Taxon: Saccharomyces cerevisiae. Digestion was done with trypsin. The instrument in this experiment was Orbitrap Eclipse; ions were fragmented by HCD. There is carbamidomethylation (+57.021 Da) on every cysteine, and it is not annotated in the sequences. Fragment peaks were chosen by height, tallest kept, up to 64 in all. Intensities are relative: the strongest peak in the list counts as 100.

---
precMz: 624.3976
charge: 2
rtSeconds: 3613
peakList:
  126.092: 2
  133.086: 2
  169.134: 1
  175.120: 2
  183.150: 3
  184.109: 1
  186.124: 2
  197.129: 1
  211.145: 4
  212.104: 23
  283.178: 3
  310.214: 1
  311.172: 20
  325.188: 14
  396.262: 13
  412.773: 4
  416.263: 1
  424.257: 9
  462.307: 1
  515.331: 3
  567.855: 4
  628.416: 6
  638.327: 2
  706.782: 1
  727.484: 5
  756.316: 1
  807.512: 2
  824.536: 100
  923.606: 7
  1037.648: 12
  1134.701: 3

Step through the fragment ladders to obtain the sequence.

With m/z 624.3976 and charge 2+, the precursor has a neutral mass of 1246.781 Da.

y fragments, read from the C-terminus, starting with one water and one proton (19.018):
y1 175.120: +156.102 = R
y3 416.263: +241.143 = a gap that fits L/I + Q (order open)
y4 515.331: +99.068 = V
y5 628.416: +113.085 = L/I
y6 727.484: +99.068 = V
y7 824.536: +97.052 = P
y8 923.606: +99.070 = V
y9 1037.648: +114.042 = N
y10 1134.701: +97.053 = P
Interval from the last y ion to the full peptide (MH+): 113.09 = L/I

For the b series, read from the N-terminus and start from a proton (1.007):
b2 211.145: +210.138 = a gap that fits L/I + P (order open)
b3 325.188: +114.043 = N
b4 424.257: +99.069 = V

These steps get as far as LPNVPVLV[241.143 Da]R, leaving the gaps open. L = Leu or Ile.

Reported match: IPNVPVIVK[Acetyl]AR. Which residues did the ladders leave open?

Gap 241.143 -> K[Acetyl]A (241.143)
The whole peptide comes to 1246.776 Da, against 1246.781 measured.

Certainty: firm
Matched peaks:
- imm(K(ac)-NH3), 126.092
- internal-VP-CO, 169.134
- y1, 175.120
- a2, 183.150
- internal-PN-CO, 184.109
- internal-VP, 197.129
- b2, 211.145
- internal-PN, 212.104
- internal-PVI, 310.214
- internal-PNV, 311.172
- b3, 325.188
- a4, 396.262
- y7++, 412.773
- y3, 416.263
- b4, 424.257
- y8++, 462.307
- y4, 515.331
- y10++, 567.855
- y5, 628.416
- y6, 727.484
- y7-NH3, 807.512
- y7, 824.536
- y8, 923.606
- y9, 1037.648
- y10, 1134.701